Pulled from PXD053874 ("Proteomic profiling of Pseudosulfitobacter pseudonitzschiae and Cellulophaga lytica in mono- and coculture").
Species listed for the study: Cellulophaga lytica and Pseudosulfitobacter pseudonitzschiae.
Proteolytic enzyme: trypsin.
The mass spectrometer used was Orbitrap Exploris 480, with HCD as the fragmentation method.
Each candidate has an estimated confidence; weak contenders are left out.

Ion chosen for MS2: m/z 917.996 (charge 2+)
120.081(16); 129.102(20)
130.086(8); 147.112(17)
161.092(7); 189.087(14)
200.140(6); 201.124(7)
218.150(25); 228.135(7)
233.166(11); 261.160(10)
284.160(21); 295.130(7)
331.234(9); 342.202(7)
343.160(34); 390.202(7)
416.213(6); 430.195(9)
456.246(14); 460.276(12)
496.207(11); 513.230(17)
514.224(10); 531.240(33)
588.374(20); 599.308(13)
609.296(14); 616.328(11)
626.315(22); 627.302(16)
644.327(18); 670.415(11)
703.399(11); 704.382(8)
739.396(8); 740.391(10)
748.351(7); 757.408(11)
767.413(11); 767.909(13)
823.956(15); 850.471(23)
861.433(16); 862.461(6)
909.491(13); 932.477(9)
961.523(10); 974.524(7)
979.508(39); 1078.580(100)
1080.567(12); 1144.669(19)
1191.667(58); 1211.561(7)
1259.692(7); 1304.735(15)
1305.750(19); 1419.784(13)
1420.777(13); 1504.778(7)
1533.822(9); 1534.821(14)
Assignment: TSLNDLIVEFDKEIAK
Confidence in the match: 99%
Other candidates: none
PTMs: none
Elemental formula: C82H135N19O28
Share of listed intensity explained: 79%
Bond coverage: 14 of 15
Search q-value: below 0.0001
Residues the ladder does not order: T1-S2
Fragment annotation: y1 +K at 147.112, y2 +A at 218.150, y3 +I at 331.234, y4 +E at 460.276, y5 +K at 588.374, y6 +D at 703.399, y7 +F at 850.471, y8 +E at 979.508, y9 +V at 1078.580, y10 +I at 1191.667, y11 +L at 1304.735, y12 +D at 1419.784, y13 +N at 1533.822, y13++ at 767.413, y14++ +L at 823.956, b2 +TS at 189.087, b4 +LN at 416.213, b5 +D at 531.240, b6 +L at 644.327, b7 +I at 757.408, y1-H2O at 129.102, y1-NH3 at 130.086, y2-H2O at 200.140, y2-NH3 at 201.124, b3-H2O at 284.160, b5-H2O at 513.230, b6-H2O at 626.315, b6-NH3 at 627.302, b7-H2O at 739.396, b7-NH3 at 740.391, a2 at 161.092, a6 at 616.328, precursor-NH3++ at 909.491, internal LN at 228.135, internal DLI at 342.202, internal LND at 343.160, internal SLND at 430.195, internal LNDL at 456.246, imm F at 120.081, y13++ iso1 at 767.909, y11 iso1 at 1305.750, y12 iso1 at 1420.777, y13 iso1 at 1534.821